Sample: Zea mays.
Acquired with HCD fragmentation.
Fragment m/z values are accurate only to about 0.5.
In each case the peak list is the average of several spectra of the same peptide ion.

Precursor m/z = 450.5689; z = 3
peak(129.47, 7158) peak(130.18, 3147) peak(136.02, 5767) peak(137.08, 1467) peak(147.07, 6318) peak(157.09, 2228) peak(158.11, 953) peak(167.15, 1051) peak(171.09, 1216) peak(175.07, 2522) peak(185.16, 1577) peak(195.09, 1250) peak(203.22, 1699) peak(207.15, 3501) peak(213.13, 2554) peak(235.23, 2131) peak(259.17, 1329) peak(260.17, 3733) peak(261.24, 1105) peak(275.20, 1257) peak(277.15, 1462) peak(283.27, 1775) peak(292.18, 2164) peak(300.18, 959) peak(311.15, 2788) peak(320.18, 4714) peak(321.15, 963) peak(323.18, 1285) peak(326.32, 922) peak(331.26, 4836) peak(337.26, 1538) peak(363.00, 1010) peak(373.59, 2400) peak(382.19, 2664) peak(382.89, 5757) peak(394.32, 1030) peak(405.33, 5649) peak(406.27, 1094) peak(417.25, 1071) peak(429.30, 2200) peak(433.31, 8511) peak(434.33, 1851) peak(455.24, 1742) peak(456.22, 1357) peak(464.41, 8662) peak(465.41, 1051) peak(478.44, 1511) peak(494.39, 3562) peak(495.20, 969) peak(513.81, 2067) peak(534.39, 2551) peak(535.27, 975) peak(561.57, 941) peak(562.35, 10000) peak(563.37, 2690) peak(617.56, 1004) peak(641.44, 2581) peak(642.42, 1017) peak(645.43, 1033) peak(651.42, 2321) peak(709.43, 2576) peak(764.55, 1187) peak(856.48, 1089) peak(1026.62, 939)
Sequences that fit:
  RYIEM[+15.9949]FYALK, confident
Modified residues: oxidation on M5
Chemical formula: C64H96N14O16S
Theoretical neutral mass: 1348.6849 Da
Share of listed intensity explained: 46%
From protein: Sucrose synthase 1 (SH-1, P04712)
Organism: Zea mays
Assignments:
peak(129.47, 7158)(n/a) peak(130.18, 3147)(y1-NH3) peak(136.02, 5767)(imm(Y)) peak(137.08, 1467)(n/a) peak(147.07, 6318)(y1) peak(157.09, 2228)(n/a) peak(158.11, 953)(n/a) peak(167.15, 1051)(n/a) peak(171.09, 1216)(n/a) peak(175.07, 2522)(n/a) peak(185.16, 1577)(n/a) peak(195.09, 1250)(n/a) peak(203.22, 1699)(n/a) peak(207.15, 3501)(n/a) peak(213.13, 2554)(n/a) peak(235.23, 2131)(n/a) peak(259.17, 1329)(n/a) peak(260.17, 3733)(y2) peak(261.24, 1105)(n/a) peak(275.20, 1257)(n/a) peak(277.15, 1462)(n/a) peak(283.27, 1775)(n/a) peak(292.18, 2164)(a2) peak(300.18, 959)(n/a) peak(311.15, 2788)(n/a) peak(320.18, 4714)(b2) peak(321.15, 963)(n/a) peak(323.18, 1285)(n/a) peak(326.32, 922)(n/a) peak(331.26, 4836)(y3) peak(337.26, 1538)(n/a) peak(363.00, 1010)(n/a) peak(373.59, 2400)(n/a) peak(382.19, 2664)(n/a) peak(382.89, 5757)(n/a) peak(394.32, 1030)(n/a) peak(405.33, 5649)(a3) peak(406.27, 1094)(n/a) peak(417.25, 1071)(n/a) peak(429.30, 2200)(n/a) peak(433.31, 8511)(b3) peak(434.33, 1851)(b3 iso1) peak(455.24, 1742)(n/a) peak(456.22, 1357)(n/a) peak(464.41, 8662)(n/a) peak(465.41, 1051)(n/a) peak(478.44, 1511)(n/a) peak(494.39, 3562)(y4) peak(495.20, 969)(y4 iso1) peak(513.81, 2067)(n/a) peak(534.39, 2551)(a4) peak(535.27, 975)(n/a) peak(561.57, 941)(n/a) peak(562.35, 10000)(b4) peak(563.37, 2690)(b4 iso1) peak(617.56, 1004)(n/a) peak(641.44, 2581)(y5) peak(642.42, 1017)(y5 iso1) peak(645.43, 1033)(n/a) peak(651.42, 2321)(n/a) peak(709.43, 2576)(b5) peak(764.55, 1187)(n/a) peak(856.48, 1089)(b6) peak(1026.62, 939)(n/a)